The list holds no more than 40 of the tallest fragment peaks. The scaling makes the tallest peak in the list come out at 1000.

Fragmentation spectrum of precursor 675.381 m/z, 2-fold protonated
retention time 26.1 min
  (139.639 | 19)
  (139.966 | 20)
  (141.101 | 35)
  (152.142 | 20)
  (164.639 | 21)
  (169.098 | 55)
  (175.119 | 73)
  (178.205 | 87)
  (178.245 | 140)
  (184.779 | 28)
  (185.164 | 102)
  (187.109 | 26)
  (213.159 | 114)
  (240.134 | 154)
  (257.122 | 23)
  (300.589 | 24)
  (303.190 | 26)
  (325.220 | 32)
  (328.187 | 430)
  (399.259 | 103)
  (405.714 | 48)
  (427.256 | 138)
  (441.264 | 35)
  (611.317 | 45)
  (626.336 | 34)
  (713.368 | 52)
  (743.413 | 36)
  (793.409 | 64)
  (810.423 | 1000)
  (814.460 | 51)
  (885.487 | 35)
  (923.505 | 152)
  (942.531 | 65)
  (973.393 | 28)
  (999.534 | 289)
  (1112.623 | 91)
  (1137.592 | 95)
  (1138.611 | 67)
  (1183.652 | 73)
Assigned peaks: {"169.098": "internal SV-H2O", "175.119": "y1", "185.164": "a2", "187.109": "internal SV", "213.159": "b2", "328.187": "b3", "399.259": "a4", "405.714": "y7^2", "427.256": "b4", "626.336": "y5", "713.368": "y6", "810.423": "y7", "923.505": "y8", "1137.592": "y10"}
Call: VLDVIPSSVHQR 0.99
Molecular formula: C59H100N18O18; Monoisotopic mass: 1348.7463 Da; Explained intensity: 62%; Bonds covered: 7 of 11; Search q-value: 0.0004; Measured neutral mass: 1348.747 Da; Stretches of unproven order: V1-L2, S8-Q11

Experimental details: Derived from Pyropia haitanensis. Experimental condition: material: thalli; treatment: desiccation to 5% relative water content. Digestion was done with trypsin. These are HCD spectra acquired on Orbitrap Fusion Lumos.